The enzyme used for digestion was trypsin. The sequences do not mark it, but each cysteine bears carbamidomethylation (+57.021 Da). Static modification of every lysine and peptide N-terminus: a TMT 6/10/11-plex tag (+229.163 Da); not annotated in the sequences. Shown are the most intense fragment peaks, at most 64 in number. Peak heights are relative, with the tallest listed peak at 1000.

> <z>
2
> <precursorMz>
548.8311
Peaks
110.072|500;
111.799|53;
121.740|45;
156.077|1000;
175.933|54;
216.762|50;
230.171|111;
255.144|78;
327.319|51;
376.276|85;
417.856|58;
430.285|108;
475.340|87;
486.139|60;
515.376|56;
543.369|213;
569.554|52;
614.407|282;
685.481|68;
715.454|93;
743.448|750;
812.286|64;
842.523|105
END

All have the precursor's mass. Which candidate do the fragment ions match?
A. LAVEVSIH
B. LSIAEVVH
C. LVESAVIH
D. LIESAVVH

Which one? B, LSIAEVVH. Matching b and y ions: 1 for A, 7 for B, 1 for C and 4 for D.

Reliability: 99%
Peaks accounted for: y_1+ at 156.077 | b_5+ at 743.448 | imm H at 110.072 | b_4+ at 614.407 | b_3+ at 543.369 | tag ion at 230.171 | b_2+ at 430.285 | b_6+ at 842.523 | a_5+ at 715.454 | y_2+ at 255.144 | a_3+ at 515.376